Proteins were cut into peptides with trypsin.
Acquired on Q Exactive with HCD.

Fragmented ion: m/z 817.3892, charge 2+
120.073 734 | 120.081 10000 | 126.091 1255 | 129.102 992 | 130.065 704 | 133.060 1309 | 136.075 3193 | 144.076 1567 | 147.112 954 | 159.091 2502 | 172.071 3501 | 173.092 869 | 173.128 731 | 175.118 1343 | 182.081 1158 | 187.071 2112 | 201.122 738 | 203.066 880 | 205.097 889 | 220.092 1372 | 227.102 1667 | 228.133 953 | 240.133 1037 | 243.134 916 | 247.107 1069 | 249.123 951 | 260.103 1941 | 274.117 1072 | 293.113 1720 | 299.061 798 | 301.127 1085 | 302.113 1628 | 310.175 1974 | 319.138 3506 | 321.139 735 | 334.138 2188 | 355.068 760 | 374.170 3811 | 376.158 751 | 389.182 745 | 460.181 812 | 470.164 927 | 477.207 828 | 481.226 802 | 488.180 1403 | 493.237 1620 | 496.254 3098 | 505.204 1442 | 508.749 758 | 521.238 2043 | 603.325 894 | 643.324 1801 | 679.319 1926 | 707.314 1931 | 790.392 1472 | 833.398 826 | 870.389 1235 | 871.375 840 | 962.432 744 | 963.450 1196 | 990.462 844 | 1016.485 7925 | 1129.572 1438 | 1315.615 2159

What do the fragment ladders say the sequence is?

For precursor m/z 817.3892 and charge 2+: neutral mass 1632.764 Da.

y series, read from the C-terminus, starting from water plus a proton (19.018):
y1 147.112: +128.094 = K
y2 310.175: +163.063 = Y
y3 496.254: +186.079 = W
y4 643.324: +147.070 = F
y5 790.392: +147.068 = F
y7 1016.485: +226.093 = possibly E + P
y8 1129.572: +113.087 = L/I
What is left from the last y ion to MH+: 504.20 = residues not identified by this step

The b ions, taken from the N-terminus, build up from a proton (1.007):
b2 172.071: +171.064 = possibly G + N
b3 319.138: +147.067 = F
b4 376.158: +57.020 = G
b5 505.204: +129.046 = E

Reading, N- to C-terminus: [171.064]FGEL[226.093]FFWYK (unresolved stretches are given as masses). Any L could be I.

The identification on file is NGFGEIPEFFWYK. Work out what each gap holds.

- NG: calculated 171.064, observed 171.064
- PE: calculated 226.095, observed 226.093
Calculated mass 1632.761 Da; observed 1632.764 Da.

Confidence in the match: 99%
Assignments:
120.081  Imm-F
129.102  y1-H2O
136.075  Imm-Y
144.076  a2
147.112  y1
159.091  Imm-W
172.071  b2
187.071  int(GE)
205.097  int(GF)
227.102  int(PE)
243.134  int(EI)
301.127  b3-H2O
302.113  b3-NH3
310.175  y2
319.138  b3
334.138  int(FGE)
374.170  int(PEF)
376.158  b4
477.207  a5
488.180  b5-NH3
496.254  y3
505.204  b5
508.749  y7 2+
521.238  int(PEFF)
643.324  y4
707.314  int(PEFFW)
790.392  y5
1016.485  y7
1129.572  y8
1315.615  y10